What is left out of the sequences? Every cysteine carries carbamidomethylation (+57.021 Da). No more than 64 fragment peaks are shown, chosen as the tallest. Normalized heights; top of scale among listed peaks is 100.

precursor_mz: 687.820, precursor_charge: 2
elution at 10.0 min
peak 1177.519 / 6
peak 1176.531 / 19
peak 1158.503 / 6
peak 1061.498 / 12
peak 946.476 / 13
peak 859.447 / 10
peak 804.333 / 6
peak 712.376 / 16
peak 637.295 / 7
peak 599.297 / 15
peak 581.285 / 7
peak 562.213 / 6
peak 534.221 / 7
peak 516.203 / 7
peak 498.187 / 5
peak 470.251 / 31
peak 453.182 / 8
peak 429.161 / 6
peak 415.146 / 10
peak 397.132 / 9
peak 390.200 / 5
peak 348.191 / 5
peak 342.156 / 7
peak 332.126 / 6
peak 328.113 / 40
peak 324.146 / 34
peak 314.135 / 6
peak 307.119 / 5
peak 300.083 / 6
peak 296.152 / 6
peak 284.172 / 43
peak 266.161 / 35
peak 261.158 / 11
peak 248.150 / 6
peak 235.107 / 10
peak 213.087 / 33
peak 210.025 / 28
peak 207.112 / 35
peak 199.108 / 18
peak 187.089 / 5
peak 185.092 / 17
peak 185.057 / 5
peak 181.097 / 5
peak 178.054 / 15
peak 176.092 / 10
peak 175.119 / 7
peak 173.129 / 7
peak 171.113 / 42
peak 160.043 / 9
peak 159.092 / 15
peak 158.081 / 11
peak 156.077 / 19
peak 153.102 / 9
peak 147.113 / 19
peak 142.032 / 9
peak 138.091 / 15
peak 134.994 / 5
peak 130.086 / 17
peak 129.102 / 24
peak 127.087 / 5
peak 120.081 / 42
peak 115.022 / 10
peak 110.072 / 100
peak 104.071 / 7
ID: TPDDSFLEWHK (prob. 99%)
Elemental formula: C63H87N15O20; Monoisotopic mass: 1373.6252 Da; Order not fixed by the main ion series: none
Assigned peaks:
peak 1177.519 / 6 ?
peak 1176.531 / 19 y(9)
peak 1158.503 / 6 ?
peak 1061.498 / 12 y(8)
peak 946.476 / 13 y(7)
peak 859.447 / 10 y(6)
peak 804.333 / 6 ?
peak 712.376 / 16 y(5)
peak 637.295 / 7 y(10)^2+
peak 599.297 / 15 y(4)
peak 581.285 / 7 y(4)-18
peak 562.213 / 6 int. PDDSF
peak 534.221 / 7 ?
peak 516.203 / 7 ?
peak 498.187 / 5 b(5)-18
peak 470.251 / 31 y(3)
peak 453.182 / 8 ?
peak 429.161 / 6 b(4)
peak 415.146 / 10 int. PDDS
peak 397.132 / 9 ?
peak 390.200 / 5 int. FLE
peak 348.191 / 5 int. SFL
peak 342.156 / 7 ?
peak 332.126 / 6 ?
peak 328.113 / 40 int. PDD
peak 324.146 / 34 int. WH
peak 314.135 / 6 b(3)
peak 307.119 / 5 ?
peak 300.083 / 6 ?
peak 296.152 / 6 int. WH-28
peak 284.172 / 43 y(2)
peak 266.161 / 35 y(2)-18
peak 261.158 / 11 int. FL
peak 248.150 / 6 ?
peak 235.107 / 10 int. SF
peak 213.087 / 33 int. PD
peak 210.025 / 28 ?
peak 207.112 / 35 int. SF-28
peak 199.108 / 18 b(2)
peak 187.089 / 5 ?
peak 185.092 / 17 int. PD-28
peak 185.057 / 5 ?
peak 181.097 / 5 b(2)-18
peak 178.054 / 15 ?
peak 176.092 / 10 ?
peak 175.119 / 7 ?
peak 173.129 / 7 ?
peak 171.113 / 42 a(2)
peak 160.043 / 9 ?
peak 159.092 / 15 imm. W
peak 158.081 / 11 ?
peak 156.077 / 19 ?
peak 153.102 / 9 ?
peak 147.113 / 19 y(1)
peak 142.032 / 9 ?
peak 138.091 / 15 ?
peak 134.994 / 5 ?
peak 130.086 / 17 y(1)-17
peak 129.102 / 24 y(1)-18
peak 127.087 / 5 ?
peak 120.081 / 42 imm. F
peak 115.022 / 10 ?
peak 110.072 / 100 imm. H
peak 104.071 / 7 ?

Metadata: The peptides result from digestion with trypsin. The instrument in this experiment was Q Exactive; ions were fragmented by HCD.